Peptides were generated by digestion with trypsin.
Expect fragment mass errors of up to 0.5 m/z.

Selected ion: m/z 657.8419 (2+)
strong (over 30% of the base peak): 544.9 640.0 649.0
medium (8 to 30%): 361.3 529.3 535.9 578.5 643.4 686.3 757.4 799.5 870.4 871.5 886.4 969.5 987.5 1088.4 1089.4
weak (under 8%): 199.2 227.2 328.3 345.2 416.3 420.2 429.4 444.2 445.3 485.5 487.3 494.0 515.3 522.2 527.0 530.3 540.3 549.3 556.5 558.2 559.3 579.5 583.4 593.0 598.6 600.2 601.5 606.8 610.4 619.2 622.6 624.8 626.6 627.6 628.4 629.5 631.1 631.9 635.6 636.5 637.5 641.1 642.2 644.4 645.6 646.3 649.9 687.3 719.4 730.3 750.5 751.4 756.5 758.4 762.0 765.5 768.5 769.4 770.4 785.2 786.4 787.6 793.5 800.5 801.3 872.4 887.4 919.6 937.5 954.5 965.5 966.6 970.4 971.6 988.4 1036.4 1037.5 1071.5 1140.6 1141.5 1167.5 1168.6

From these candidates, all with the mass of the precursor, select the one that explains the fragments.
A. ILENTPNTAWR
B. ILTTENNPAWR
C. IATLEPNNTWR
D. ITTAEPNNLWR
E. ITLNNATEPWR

The answer is ILTTENNPAWR, option B. Matching the b and y ions to the spectrum gives 7 for A, 18 for B, 7 for C, 5 for D and 9 for E.

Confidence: high
Peak labels: {"y_2": 361.3, "y_4": 529.3, "y_5": 643.4, "y_6": 757.4, "y_7": 886.4, "y_8": 987.5, "y_9": 1088.4, "y_9 2+": 544.9, "b_2": 227.2, "b_3": 328.3, "b_7": 786.4, "b_9": 954.5, "b_10": 1140.6, "y_8-H2O": 969.5, "y_9-H2O 2+": 535.9, "b_5-H2O": 540.3, "b_7-H2O": 768.5, "b_7-NH3": 769.4, "b_9-NH3": 937.5, "a_2": 199.2, "precursor-H2O 2+": 649.0, "b_7-NH3 iso1": 770.4, "b_7 iso1": 787.6, "y_7 iso1": 887.4, "y_8 iso1": 988.4, "y_9 iso1": 1089.4, "b_10 iso1": 1141.5}